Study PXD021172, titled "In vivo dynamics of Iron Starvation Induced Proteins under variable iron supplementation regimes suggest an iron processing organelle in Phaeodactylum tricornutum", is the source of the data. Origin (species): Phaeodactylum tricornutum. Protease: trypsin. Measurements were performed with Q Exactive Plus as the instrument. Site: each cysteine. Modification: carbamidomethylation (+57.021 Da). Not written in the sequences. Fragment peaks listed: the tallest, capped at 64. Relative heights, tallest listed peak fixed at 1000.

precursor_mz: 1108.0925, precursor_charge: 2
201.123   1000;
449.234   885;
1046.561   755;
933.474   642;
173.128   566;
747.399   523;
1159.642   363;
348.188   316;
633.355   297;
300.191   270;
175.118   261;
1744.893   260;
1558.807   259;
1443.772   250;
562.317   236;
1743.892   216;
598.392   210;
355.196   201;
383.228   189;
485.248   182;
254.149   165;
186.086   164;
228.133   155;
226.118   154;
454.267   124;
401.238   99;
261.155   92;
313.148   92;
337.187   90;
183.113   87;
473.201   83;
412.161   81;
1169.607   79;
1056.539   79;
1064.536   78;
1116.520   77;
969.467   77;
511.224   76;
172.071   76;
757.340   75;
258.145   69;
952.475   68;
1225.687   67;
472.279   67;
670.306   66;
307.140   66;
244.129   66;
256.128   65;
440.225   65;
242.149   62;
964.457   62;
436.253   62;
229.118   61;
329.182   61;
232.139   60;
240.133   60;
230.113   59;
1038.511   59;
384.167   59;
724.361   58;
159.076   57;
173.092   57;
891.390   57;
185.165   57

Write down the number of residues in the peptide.
It has 21 residues.

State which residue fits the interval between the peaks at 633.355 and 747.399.
The interval measures 114.044 and matches asparagine (N), residue mass 114.043.

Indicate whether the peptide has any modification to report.
No, none to report.

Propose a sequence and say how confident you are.
TVVTAGQDGNLILWNAITSNK 99%

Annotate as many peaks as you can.
172.071  internal-GN
173.092  internal-TA
173.128  a2+
183.113  b2-H2O+
186.086  internal-GQ
201.123  b2+
228.133  internal-NL
230.113  internal-TAG
244.129  y2-NH3+
261.155  y2+
300.191  b3+
329.182  internal-VTAG
348.188  y3+
383.228  b4-H2O+
401.238  b4+
449.234  y4+
454.267  b5-H2O+
472.279  b5+
485.248  internal-LWNA
562.317  y5+
633.355  y6+
747.399  y7+
933.474  y8+
1038.511  b11-H2O+
1046.561  y9+
1056.539  b11+
1159.642  y10+
1169.607  b12+
1558.807  y14+
1743.892  y16+
1744.893  y16+ isotope

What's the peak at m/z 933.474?
The peak at m/z 933.474 is the ion y8+, which here means the last 8 residues (WNAITSNK), charge 1+.

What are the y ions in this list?
y2, y3, y4, y5, y6, y7, y8, y9, y10, y14 and y16.

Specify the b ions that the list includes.
b2, b3, b4, b5, b11 and b12.